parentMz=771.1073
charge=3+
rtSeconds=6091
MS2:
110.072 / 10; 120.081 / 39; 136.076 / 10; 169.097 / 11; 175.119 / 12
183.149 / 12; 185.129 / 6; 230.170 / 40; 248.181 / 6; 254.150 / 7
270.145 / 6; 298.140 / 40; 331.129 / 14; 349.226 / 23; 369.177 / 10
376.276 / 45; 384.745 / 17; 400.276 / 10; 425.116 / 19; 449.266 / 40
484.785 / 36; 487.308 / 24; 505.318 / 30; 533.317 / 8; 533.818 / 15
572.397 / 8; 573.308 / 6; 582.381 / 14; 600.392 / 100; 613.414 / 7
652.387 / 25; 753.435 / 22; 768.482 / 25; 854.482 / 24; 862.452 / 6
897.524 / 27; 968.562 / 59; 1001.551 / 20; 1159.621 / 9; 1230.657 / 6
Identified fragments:
mz,ion
376.276,y1
505.318,y2
652.387,y3
753.435,y4
854.482,y5
1001.551,y6
1159.621,y8
1230.657,y9
400.276,b2
487.308,b3
600.392,b4
768.482,b6
897.524,b7
968.562,b8
582.381,b4-18
572.397,a4
169.097,PA internal
185.129,AI internal
298.140,PAE internal
369.177,PAEA internal
120.081,immonium F
230.170,intact tag
Hits:
  (+229.16)-AVSLPAEAIASAFTTFEK(+229.16) [confident, 99%]
Molecular formula: C101[13C]8H173N21[15N]2O31 | Theoretical neutral mass: 2310.2877 Da | Error: +5.4 ppm | Intensity explained: 70% | Backbone bonds with an ion: 14 of 17 | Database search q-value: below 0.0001

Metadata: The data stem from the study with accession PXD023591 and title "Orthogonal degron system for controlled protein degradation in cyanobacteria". Sample origin: Synechococcus elongatus PCC 7942 = FACHB-805. Sample details: strain: PCC 7942; method: TMT labelling, nanoLC-MS/MS Q Exactive HF-X, HCD DDA; mixed conditions: uninduced, 2 h induced, 4 h induced degron system (3 replicates each). The peptides come from proteins digested with trypsin.